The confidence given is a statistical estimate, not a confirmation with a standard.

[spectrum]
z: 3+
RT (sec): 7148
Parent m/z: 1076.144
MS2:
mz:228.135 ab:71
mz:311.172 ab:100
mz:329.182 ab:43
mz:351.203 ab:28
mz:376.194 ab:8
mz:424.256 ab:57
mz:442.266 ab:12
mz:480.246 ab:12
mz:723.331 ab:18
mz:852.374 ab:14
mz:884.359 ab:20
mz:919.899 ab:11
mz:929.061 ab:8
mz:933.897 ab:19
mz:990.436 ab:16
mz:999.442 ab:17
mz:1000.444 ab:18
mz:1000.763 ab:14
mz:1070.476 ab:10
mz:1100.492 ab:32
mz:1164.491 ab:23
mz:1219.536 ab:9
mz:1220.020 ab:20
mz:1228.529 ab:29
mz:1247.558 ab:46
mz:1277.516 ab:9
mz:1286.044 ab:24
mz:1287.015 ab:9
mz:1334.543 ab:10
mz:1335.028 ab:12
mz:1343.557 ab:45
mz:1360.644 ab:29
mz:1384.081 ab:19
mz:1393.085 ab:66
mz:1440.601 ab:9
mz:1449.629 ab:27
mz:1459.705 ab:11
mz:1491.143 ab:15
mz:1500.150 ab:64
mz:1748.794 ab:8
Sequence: NITIVDDQGNEQLC(cam)EVLFTFENEEFGK plus a calcium ion in place of two protons (+37.947 Da), site not determined
Probability correct: 90%
Other possibilities: none close
From protein: UPF0473 protein YrzB (yrzB, O34828)
Location: 7-33
Organism: Bacillus subtilis
Ions assigned: 351.203 y3, 480.246 y4, 723.331 y6, 852.374 y7, 999.442 y8, 1100.492 y9, 1247.558 y10, 1360.644 y11, 1459.705 y12, 1748.794 y14, 1164.491 y19++, 1228.529 y20++, 1286.044 y21++, 1343.557 y22++, 1393.085 y23++, 1449.629 y24++, 1500.150 y25++, 1000.444 y25+++, 228.135 b2, 329.182 b3, 442.266 b4, 1220.020 y20-NH3++, 1277.516 y21-NH3++, 1334.543 y22-H2O++, 1335.028 y22-NH3++, 1384.081 y23-H2O++, 1491.143 y25-H2O++, 311.172 b3-H2O, 424.256 b4-H2O, 1070.476 precursor-NH3+++

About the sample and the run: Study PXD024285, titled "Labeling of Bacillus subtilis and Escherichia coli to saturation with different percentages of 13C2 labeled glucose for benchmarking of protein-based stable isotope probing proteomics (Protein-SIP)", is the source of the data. The study's record names Escherichia coli and Bacillus subtilis subsp. subtilis 6051-HGW. Experimental condition: strain: ATCC 6051; material: cells; medium: Bacillus minimal medium with glucose; treatment: glucose-2-13C labeling; dose: 0% 13C2 glucose (natural abundance). Enzymatic digestion was performed using trypsin. Tandem mass spectra were obtained on Q Exactive Plus by means of HCD fragmentation.